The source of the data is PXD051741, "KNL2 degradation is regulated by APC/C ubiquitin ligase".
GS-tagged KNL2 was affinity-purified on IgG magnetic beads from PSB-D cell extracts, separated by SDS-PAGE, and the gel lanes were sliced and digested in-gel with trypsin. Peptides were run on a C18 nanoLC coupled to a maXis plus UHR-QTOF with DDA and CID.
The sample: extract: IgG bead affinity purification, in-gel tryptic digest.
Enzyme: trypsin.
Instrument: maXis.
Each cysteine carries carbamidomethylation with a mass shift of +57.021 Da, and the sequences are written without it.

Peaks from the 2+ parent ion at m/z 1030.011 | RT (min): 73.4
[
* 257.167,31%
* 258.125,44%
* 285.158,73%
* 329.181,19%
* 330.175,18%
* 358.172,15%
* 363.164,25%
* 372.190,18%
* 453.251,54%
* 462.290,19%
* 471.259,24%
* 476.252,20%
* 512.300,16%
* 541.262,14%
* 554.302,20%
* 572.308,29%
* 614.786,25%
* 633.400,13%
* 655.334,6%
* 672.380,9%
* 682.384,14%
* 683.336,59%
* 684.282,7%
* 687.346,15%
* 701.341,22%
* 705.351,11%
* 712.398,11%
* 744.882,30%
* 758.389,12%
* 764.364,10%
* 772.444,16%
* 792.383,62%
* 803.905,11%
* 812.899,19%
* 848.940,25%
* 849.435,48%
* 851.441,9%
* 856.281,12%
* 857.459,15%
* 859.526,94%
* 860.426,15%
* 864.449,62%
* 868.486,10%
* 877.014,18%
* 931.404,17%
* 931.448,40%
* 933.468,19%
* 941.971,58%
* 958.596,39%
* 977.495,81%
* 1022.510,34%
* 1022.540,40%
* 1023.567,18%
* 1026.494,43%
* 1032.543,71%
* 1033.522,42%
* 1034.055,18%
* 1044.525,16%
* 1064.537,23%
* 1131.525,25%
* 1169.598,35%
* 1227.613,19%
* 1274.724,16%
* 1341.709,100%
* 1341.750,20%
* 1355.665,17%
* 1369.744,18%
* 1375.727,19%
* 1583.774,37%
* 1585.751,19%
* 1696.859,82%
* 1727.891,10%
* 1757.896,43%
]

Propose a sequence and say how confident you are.
1) EDLYYPHPLVQDILWAS [0.99]

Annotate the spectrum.
y3+ = 363.164; y4+ = 476.252; y12+ = 1375.727; y14++ = 851.441; b5+ = 684.282; b10+ = 1227.613; b11+ = 1355.665; b13+ = 1583.774; b13++ = 792.383; b14+ = 1696.859; b14++ = 848.940; b15++ = 941.971; b16++ = 977.495; b15-NH3++ = 933.468; int PHPLVQ = 672.380; b14++ M+1 = 849.435

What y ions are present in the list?
y3, y4, y12 and y14.